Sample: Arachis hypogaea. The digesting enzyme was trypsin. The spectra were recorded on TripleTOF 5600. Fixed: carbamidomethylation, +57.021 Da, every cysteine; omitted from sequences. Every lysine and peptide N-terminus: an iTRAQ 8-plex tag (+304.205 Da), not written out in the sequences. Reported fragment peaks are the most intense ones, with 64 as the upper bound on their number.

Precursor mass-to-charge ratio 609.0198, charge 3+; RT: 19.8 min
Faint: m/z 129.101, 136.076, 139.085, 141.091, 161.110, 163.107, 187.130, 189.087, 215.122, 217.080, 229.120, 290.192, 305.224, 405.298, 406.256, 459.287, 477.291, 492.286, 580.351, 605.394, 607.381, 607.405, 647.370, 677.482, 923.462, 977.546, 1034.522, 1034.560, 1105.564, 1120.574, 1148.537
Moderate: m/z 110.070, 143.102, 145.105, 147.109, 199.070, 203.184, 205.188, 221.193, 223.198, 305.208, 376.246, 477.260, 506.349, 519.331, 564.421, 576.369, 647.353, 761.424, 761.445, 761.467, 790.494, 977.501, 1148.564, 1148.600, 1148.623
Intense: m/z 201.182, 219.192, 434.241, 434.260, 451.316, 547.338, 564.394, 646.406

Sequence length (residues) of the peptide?
The peptide has 11 residues.

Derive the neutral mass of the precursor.
1824.038 Da; that is (m/z − 1.00728) times 3.

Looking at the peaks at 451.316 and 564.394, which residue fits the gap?
The gap comes to 113.078. The residue that fits is leucine or isoleucine (L/I), residue mass 113.084.

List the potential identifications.
ELVDTDGNLIK
Confidence in the match: 99%
Other contenders: nothing close

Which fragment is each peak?
mz,ion
305.208,cleaved tag
406.256,a_1
434.260,b_1
451.316,y_1
547.338,b_2
564.394,y_2
646.406,b_3
677.482,y_3
761.445,b_4
977.501,b_6
1034.522,b_7
1120.574,a_8
1148.564,b_8

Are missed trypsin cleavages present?
No.

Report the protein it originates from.
Kunitz-type trypsin inhibitor (Ahy_B09g095435, A0A444XDS8), residues 30 to 40.

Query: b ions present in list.
b1, b2, b3, b4, b6, b7 and b8.